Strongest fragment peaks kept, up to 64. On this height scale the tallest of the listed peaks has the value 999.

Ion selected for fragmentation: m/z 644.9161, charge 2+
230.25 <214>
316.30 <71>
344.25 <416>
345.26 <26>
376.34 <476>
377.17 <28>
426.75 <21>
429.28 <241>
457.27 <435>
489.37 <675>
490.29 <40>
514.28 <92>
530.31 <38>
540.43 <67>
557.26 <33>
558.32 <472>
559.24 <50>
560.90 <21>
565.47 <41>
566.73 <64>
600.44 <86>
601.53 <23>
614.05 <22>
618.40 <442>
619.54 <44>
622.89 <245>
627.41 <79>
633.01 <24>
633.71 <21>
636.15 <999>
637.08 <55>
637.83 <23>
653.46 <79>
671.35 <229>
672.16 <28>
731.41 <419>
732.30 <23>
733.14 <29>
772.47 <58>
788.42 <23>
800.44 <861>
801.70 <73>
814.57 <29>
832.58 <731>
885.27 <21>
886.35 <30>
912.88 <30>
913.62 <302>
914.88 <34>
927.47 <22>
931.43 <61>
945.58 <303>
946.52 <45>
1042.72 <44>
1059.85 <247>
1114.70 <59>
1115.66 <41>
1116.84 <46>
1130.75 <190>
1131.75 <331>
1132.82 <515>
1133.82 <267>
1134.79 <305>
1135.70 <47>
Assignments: 376.34 y1 | 489.37 y2 | 618.40 y3 | 731.41 y4 | 832.58 y5 | 945.58 y6 | 344.25 b1 | 457.27 b2 | 558.32 b3 | 671.35 b4 | 800.44 b5 | 913.62 b6 | 600.44 y3-H2O | 814.57 y5-H2O | 540.43 b3-H2O | 653.46 b4-H2O | 316.30 a1 | 429.28 a2 | 530.31 a3 | 772.47 a5 | 636.15 parent-H2O++ | 377.17 y1 isotope | 490.29 y2 isotope | 559.24 b3 isotope | 601.53 y3-H2O isotope | 619.54 y3 isotope | 672.16 b4 isotope | 732.30 y4 isotope | 946.52 y6 isotope
Rank 1: (+229.16)-NLTLEIK(+229.16) (very strong, 99%)
Modifications: a TMT 6/10/11-plex tag on the N-terminus and a TMT 6/10/11-plex tag on K7; Mass error: +0.7 ppm; Share of listed intensity explained: 69%; Bonds covered: 6 of 6; Stretches of unproven order: none

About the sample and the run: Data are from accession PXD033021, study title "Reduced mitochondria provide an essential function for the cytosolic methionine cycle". The sample was obtained from Paratrimastix pyriformis. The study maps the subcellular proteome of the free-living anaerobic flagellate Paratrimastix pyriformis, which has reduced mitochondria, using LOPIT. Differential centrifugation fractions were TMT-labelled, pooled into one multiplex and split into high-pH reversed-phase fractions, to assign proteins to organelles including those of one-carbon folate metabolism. Proteins were subjected to digestion with trypsin. Precursors were fragmented using CID; instrument: Orbitrap Fusion. Fragments were measured at unit resolution, so match them within 0.5 m/z.